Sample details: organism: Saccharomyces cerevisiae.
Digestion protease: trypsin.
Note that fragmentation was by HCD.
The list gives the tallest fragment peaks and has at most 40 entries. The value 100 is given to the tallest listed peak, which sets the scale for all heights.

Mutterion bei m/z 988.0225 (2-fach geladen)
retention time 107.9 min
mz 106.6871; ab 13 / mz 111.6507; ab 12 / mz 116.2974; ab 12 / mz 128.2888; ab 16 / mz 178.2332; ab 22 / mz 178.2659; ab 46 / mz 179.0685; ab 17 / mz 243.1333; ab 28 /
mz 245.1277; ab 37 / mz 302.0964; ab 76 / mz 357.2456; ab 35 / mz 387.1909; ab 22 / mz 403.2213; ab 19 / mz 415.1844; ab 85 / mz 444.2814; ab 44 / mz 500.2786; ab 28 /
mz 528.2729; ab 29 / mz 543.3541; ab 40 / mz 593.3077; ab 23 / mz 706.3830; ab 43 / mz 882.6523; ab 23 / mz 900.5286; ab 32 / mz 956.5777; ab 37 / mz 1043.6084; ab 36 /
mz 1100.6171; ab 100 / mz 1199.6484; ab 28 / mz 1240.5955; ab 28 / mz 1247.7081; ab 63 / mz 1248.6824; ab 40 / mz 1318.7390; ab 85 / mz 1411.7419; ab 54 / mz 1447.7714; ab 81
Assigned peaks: 357.25 y3+ +PIK | 444.28 y4+ +S | 543.35 y5+ +V | 956.58 y10+ | 1043.61 y11+ +S | 1100.62 y12+ +G | 1247.71 y13+ +F | 1318.74 y14+ +A | 1447.77 y15+ +E | 302.10 b3+ +N(deam)GE | 415.18 b4+ +L | 528.27 b5+ +L | 243.13 internal EL
Peptide call: N(deam)GELLEAFGSGTAAIVSPIK (good, 95%)
Mods: deamidation on N1 | Elemental formula: C88H143N21O30 | Theoretical neutral mass: 1974.0310 Da | Precursor mass error: -0.3 ppm | Matched intensity: 59% | Order not fixed by the main ion series: N1-E3, G11-I15, P18-K20